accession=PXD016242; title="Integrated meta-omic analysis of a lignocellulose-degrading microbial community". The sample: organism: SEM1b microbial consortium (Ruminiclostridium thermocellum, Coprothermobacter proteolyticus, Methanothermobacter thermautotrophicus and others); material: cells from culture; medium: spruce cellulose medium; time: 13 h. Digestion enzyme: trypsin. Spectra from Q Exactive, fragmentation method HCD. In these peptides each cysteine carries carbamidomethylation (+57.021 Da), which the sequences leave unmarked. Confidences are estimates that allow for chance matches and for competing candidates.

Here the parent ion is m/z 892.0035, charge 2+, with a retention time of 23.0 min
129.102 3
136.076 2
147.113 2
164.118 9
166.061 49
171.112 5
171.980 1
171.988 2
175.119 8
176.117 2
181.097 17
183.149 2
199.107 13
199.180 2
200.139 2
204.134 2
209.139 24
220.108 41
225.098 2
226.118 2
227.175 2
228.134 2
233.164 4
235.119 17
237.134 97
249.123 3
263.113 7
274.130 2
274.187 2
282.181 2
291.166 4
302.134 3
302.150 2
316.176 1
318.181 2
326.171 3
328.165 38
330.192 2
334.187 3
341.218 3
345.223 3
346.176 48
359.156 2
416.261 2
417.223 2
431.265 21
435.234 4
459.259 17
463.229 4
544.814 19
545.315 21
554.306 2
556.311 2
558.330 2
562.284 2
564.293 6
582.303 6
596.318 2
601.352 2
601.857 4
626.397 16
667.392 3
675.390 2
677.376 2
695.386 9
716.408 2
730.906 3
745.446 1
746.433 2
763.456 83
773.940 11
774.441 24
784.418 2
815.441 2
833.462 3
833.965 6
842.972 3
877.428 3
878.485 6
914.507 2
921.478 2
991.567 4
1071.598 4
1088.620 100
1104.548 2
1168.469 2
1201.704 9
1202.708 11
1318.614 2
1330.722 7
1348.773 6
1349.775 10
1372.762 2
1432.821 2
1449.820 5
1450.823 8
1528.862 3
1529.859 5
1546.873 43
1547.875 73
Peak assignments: [(175.12, "y1+ +R"), (274.19, "y2+ +V"), (345.22, "y3+ +A"), (416.26, "y4+ +A"), (626.40, "y6+ +PL"), (763.46, "y7+ +H"), (878.49, "y8+ +D"), (991.57, "y9+ +L"), (1088.62, "y10+ +P"), (544.81, "y10++"), (1201.70, "y11+ +I"), (601.35, "y11++"), (1348.77, "y12+ +F"), (1449.82, "y13+ +T"), (1546.87, "y14+ +P"), (773.94, "y14++"), (237.13, "b2+ +VH"), (334.19, "b3+ +P"), (435.23, "b4+ +T"), (582.30, "b5+ +F"), (695.39, "b6+ +I"), (746.43, "y7-NH3+"), (1071.60, "y10-NH3+"), (716.41, "y13-H2O++"), (1528.86, "y14-H2O+"), (1529.86, "y14-NH3+"), (833.46, "y15-H2O++"), (316.18, "b3-H2O+"), (417.22, "b4-H2O+"), (564.29, "b5-H2O+"), (677.38, "b6-H2O+"), (209.14, "a2+"), (554.31, "a5+"), (667.39, "a6+"), (171.11, "AV internal"), (181.10, "PT-H2O internal"), (199.11, "PT internal"), (235.12, "HP internal"), (249.12, "TF internal"), (282.18, "PLA internal"), (326.17, "PLD internal"), (328.17, "PTF-H2O internal"), (346.18, "PTF internal"), (459.26, "PTFI internal"), (463.23, "PLDH internal"), (556.31, "PTFIP internal"), (545.32, "y10++ M+1"), (1202.71, "y11+ M+1"), (1349.78, "y12+ M+1"), (1450.82, "y13+ M+1"), (1547.88, "y14+ M+1")]
Best hit: VHPTFIPLDHPLAAVR (0.99)
Formula: C84H131N23O20; Theoretical neutral mass: 1781.9941 Da; Share of listed intensity explained: 76%; Backbone bonds with an ion: 13 of 15; Taxon: Acetivibrio thermocellus; Residues whose order the peaks leave open: V1-H2, P11-L12